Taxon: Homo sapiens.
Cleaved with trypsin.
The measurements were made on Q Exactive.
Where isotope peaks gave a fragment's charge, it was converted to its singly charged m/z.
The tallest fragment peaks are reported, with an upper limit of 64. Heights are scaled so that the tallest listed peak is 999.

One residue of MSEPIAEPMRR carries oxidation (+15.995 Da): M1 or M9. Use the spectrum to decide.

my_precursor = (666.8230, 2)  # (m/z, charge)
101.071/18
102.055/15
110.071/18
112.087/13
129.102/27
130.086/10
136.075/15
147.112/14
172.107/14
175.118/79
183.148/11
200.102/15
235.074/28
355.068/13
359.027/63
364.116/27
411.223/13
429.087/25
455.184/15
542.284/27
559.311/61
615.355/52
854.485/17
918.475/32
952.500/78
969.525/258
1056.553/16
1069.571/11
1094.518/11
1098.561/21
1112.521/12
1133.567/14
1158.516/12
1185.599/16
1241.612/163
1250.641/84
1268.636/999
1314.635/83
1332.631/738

M(+15.99)SEPIAEPMRR, modified at M1. b2 at 235.074, y4 at 559.311 and y8 at 969.525: consistent with M1, not with M9.

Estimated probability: 99%
Peak labels: imm. E at 102.055, imm. R-NH3 at 112.087, y1 at 175.118, b2 at 235.074, b3 at 364.116, y4-NH3 at 542.284, y4 at 559.311, y8-NH3 at 952.500, y8 at 969.525, b10-CH4SO at 1094.518, y9 at 1098.561, b10 at 1158.516, y10 at 1185.599, parent at 1332.631